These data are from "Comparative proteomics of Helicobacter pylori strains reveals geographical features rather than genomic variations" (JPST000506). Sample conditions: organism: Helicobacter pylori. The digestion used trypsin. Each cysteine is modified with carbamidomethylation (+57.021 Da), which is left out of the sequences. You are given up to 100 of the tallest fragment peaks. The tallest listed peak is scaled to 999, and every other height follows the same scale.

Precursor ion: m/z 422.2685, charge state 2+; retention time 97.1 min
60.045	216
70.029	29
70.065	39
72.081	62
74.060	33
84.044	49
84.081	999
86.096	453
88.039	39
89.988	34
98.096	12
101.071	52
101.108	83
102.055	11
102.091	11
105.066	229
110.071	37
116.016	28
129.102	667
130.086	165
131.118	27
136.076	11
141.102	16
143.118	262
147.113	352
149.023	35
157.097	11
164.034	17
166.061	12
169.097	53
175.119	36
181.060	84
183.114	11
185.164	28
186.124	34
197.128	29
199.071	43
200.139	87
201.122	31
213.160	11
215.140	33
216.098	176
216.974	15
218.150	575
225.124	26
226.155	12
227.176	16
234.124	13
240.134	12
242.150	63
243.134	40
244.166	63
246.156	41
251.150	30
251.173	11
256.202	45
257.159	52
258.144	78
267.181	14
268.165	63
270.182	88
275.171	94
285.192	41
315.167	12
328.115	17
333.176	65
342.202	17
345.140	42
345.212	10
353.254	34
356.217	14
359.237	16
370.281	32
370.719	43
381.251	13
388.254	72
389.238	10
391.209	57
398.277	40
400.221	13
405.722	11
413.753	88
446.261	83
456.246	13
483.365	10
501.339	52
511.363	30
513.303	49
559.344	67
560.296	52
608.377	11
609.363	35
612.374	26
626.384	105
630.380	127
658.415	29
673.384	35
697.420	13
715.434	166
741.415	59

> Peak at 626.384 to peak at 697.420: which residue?
The distance between the peaks is 71.036, which fits the residue mass of alanine (A), 71.037.

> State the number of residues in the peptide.
Length: 8 residues.

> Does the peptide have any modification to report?
No, none.

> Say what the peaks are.
147.113 y1, 218.150 y2, 333.176 y3, 446.261 y4, 559.344 y5, 658.415 y6, 715.434 y7, 186.124 b2, 285.192 b3, 398.277 b4, 511.363 b5, 626.384 b6, 697.420 b7, 129.102 y1-H2O, 130.086 y1-NH3, 200.139 y2-H2O, 201.122 y2-NH3, 315.167 y3-H2O, 169.097 b2-NH3, 267.181 b3-H2O, 268.165 b3-NH3, 381.251 b4-NH3, 608.377 b6-H2O, 609.363 b6-NH3, 101.108 a1, 370.281 a4, 483.365 a5, 413.753 p-NH3^2, 270.182 int(GVI), 342.202 int(ILD), 72.081 immonium V, 84.081 immonium K-NH3, 86.096 immonium L/I, 88.039 immonium D

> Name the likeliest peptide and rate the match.
KGVILDAK (near certain, 99%)

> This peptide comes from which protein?
Hydroxyacid dehydrogenase (B0X56_06060, A0ABD6QWB8, Helicobacter pylori), residues 6 to 13; it is shared, with other genes numbering 16.